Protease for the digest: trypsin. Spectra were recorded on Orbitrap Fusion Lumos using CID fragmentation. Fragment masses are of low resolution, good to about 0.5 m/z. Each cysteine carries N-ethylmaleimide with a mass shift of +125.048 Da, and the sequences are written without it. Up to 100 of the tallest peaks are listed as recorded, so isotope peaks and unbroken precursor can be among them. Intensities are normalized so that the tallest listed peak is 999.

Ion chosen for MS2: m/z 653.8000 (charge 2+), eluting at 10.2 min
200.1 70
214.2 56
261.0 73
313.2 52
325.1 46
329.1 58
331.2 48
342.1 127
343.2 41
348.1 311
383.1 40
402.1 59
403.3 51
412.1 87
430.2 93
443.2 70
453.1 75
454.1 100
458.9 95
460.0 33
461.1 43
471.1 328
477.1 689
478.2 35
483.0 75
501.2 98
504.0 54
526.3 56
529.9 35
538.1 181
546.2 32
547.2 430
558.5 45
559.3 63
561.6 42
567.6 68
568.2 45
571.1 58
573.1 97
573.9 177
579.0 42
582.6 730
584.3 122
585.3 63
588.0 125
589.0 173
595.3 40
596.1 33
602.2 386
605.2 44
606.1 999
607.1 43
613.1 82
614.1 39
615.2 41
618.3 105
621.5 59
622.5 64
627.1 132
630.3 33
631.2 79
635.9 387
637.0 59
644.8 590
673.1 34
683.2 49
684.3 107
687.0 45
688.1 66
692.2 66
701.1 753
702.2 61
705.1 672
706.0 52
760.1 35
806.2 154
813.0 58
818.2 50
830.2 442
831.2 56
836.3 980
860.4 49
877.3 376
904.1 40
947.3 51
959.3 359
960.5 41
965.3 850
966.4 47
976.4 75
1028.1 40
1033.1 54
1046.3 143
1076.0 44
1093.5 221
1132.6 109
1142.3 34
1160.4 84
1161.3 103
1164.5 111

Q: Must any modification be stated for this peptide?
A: No modification to report.

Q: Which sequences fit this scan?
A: AAAQEMVEESNK (0.99)

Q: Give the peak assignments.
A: y2 at 261.0 | b4-NH3 at 325.1 | b4 at 342.1 | y3 at 348.1 | a5 at 443.2 | b5-H2O at 453.1 | b5-NH3 at 454.1 | b5 at 471.1 | y4 at 477.1 | y4 isotope at 478.2 | y9-H2O++ at 538.1 | y9++ at 547.2 | y10-H2O++ at 573.9 | y10++ at 582.6 | y5-NH3 at 589.0 | b6 at 602.2 | y5 at 606.1 | y5 isotope at 607.1 | y11++ at 618.3 | precursor-H2O++ at 644.8 | b7-H2O at 683.2 | b7-NH3 at 684.3 | b7 at 701.1 | b7 isotope at 702.2 | y6 at 705.1 | y6 isotope at 706.0 | y7-H2O at 818.2 | b8 at 830.2 | b8 isotope at 831.2 | y7 at 836.3 | y8-H2O at 947.3 | b9 at 959.3 | y8 at 965.3 | y8 isotope at 966.4 | b10 at 1046.3 | y9 at 1093.5 | b11-H2O at 1142.3 | b11 at 1160.4 | y10 at 1164.5

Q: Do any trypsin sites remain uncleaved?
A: Missed sites: 0.

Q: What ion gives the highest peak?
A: It is y5 at m/z 606.1: the last 5 residues (EESNK), charge 1+.

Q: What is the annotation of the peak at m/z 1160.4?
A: The ion observed at m/z 1160.4 is b11. It represents the first 11 residues (AAAQEMVEESN), charge 1+.

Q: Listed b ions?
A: b4, b5, b6, b7, b8, b9, b10 and b11.